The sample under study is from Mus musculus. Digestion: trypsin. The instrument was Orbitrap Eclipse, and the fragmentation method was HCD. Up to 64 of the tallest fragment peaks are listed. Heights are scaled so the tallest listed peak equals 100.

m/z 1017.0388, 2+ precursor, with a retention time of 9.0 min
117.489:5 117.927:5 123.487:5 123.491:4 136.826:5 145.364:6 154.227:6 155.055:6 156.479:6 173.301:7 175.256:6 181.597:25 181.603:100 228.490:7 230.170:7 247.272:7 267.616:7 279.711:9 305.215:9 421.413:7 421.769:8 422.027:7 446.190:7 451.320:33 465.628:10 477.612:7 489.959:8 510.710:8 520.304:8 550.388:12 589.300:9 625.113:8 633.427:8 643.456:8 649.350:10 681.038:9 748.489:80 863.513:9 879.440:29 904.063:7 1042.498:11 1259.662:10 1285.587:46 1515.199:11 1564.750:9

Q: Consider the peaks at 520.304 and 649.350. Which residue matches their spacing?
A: They sit 129.046 apart, and that matches glutamate (E) (residue mass 129.043).

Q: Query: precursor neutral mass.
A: The expression (m/z − 1.00728) × 2 evaluates to 2032.063 Da.

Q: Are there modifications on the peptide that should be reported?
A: Yes; a TMTpro tag on the N-terminus and a TMTpro tag on K12.

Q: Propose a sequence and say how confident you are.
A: [+304.2071]-TNETEYQDPTVK[+304.2071], high

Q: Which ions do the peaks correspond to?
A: y1 +K[+304.2071] 451.32 | y2 +V 550.39 | y4 +PT 748.49 | y5 +D 863.51 | b2 +[+304.2071]-TN 520.30 | b3 +E 649.35 | b5 +TE 879.44 | b6 +Y 1042.50 | b8 +QD 1285.59 | y3-H2O 633.43 | b11-H2O 1564.75 | whole tag 305.22

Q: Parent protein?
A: Calcium uptake protein 2, mitochondrial (Micu2, Q8CD10), residues 212 to 223.

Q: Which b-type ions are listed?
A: b2, b3, b5, b6 and b8.

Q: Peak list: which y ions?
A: y1, y2, y4 and y5.